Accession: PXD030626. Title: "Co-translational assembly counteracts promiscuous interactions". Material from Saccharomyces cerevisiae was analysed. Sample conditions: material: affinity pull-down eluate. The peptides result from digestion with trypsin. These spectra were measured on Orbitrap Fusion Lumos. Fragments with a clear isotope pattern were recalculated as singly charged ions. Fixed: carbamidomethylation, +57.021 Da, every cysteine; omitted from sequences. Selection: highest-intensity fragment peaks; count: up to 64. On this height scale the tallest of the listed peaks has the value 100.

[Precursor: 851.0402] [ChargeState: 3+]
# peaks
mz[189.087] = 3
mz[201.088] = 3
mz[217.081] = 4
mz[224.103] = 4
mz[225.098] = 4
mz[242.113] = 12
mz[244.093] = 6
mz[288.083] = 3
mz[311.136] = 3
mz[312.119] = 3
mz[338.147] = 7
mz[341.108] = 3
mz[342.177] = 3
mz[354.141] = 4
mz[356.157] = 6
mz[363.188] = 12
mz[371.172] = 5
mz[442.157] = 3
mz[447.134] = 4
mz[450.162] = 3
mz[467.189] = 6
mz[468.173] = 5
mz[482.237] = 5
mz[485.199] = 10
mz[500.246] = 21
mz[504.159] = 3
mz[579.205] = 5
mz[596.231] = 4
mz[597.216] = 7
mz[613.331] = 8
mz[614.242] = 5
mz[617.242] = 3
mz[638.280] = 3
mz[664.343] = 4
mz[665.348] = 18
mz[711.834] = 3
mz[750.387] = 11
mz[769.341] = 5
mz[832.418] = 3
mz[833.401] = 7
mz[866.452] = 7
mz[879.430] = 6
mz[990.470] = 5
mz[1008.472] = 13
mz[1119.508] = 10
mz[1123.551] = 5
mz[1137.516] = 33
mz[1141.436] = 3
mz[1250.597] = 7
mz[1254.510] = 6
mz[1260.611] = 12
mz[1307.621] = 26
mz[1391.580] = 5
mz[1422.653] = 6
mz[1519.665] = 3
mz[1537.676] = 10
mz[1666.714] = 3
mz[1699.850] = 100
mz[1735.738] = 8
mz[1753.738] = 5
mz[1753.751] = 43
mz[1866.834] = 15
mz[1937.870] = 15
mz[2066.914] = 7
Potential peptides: {"(+27.99)-VNNEEAISEDDGIEEEHIHSEK": "45%"}
Observed mass: 2550.099 Da
Labelled peaks: {"y3": 363.188, "y4": 500.246, "y5": 613.331, "y6": 750.387, "y7": 879.430, "y8": 1008.472, "y9": 1137.516, "y10": 1250.597, "y11": 1307.621, "y12": 1422.653, "y12++": 711.834, "y13": 1537.676, "y13++": 769.341, "y14": 1666.714, "y15": 1753.751, "y16": 1866.834, "y17": 1937.870, "y18": 2066.914, "b2": 242.113, "b3": 356.157, "b4": 485.199, "b5": 614.242, "y4-H2O": 482.237, "y8-H2O": 990.470, "y9-H2O": 1119.508, "y13-H2O": 1519.665, "y15-H2O": 1735.738, "b2-H2O": 224.103, "b3-H2O": 338.147, "b4-H2O": 467.189, "b4-NH3": 468.173, "b5-H2O": 596.231, "b5-NH3": 597.216, "int(SE-CO)": 189.087, "int(EA)": 201.088, "int(SE)": 217.081, "int(HS)": 225.098, "int(NE)": 244.093, "int(DDG)": 288.083, "int(HSE)": 354.141, "int(SEDD)": 447.134}